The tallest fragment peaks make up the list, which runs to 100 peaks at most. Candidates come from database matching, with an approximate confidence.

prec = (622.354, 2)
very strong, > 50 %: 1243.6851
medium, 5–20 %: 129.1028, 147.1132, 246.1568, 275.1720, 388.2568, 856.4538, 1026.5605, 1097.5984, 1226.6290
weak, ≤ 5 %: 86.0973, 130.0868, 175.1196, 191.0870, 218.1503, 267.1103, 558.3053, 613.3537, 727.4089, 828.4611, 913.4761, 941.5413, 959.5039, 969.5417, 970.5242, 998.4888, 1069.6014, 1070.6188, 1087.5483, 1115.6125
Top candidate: KREELAELGAK
Estimated confidence: firm, 99%
PTMs: none
Chemical formula: C53H94N16O18
Explained intensity: 36%
Protein: R3H domain protein (SRIMR7_19695, A0ABY3Z238)
Position in protein: 106-116
Observed mass: 1242.693 Da
Ions assigned: L/I immonium = 86.0973, y1-H2O = 129.1028, y1-NH3 = 130.0868, y1 = 147.1132, y2 = 218.1503, y3 = 275.1720, y4 = 388.2568, y10(2+) = 558.3053, precursor-H2O(2+) = 613.3537, b6 = 727.4089, a7 = 828.4611, b7 = 856.4538, a8 = 941.5413, y9 = 959.5039, b8 = 969.5417, b9 = 1026.5605, a10 = 1069.6014, b10 = 1097.5984, y10 = 1115.6125

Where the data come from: The sample was taken from Streptomyces rimosus subsp. rimosus. The sample: material: cells. Protein cleavage by trypsin. Instrument = Q Exactive HF. Processing: isotope clusters collapsed and converted to charge 1; other peaks left as measured.